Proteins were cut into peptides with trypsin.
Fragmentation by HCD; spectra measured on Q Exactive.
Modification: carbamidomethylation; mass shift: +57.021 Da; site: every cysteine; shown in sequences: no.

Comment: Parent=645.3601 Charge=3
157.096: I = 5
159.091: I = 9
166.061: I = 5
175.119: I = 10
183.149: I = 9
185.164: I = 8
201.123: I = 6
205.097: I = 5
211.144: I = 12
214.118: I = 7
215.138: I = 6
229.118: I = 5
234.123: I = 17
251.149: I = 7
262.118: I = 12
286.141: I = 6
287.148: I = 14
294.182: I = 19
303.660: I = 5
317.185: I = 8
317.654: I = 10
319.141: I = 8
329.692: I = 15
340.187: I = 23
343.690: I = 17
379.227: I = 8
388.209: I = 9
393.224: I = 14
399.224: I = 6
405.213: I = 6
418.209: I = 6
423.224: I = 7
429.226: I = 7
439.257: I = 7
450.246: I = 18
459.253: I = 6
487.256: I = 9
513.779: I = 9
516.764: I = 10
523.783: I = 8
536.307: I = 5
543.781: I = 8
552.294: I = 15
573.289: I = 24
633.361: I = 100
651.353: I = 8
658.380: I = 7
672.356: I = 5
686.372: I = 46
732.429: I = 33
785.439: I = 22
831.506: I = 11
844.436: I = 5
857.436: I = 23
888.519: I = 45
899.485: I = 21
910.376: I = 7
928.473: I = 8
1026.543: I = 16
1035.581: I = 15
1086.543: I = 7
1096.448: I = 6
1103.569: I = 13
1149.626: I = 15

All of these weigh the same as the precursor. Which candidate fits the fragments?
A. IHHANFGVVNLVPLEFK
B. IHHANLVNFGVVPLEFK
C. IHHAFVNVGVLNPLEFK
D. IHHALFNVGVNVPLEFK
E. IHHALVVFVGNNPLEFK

Answer: B
Number of matched b and y ions: 12 for A, 25 for B, 10 for C, 10 for D and 9 for E.

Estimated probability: 99%
Identified fragments:
157.096	int GV
183.149	int PL-CO
205.097	int FG
211.144	int PL
214.118	int VN
234.123	int NF-CO
251.149	b2
262.118	int NF
287.148	b5²⁺
294.182	y2
317.185	y5²⁺
319.141	int NFG
340.187	int PLE
343.690	b6²⁺
388.209	b3
393.224	b7²⁺
405.213	y3-H2O
418.209	int VNFG
423.224	y3
439.257	int VPLE
450.246	b8²⁺
459.253	b4
487.256	int PLEF
523.783	b9²⁺
536.307	y4
543.781	b10-NH3²⁺
552.294	b10²⁺
573.289	b5
633.361	y5
651.353	b12²⁺
658.380	a6
686.372	b6
732.429	y6
785.439	b7
831.506	y7
888.519	y8
899.485	b8
1035.581	y9
1086.543	b10-NH3
1103.569	b10
1149.626	y10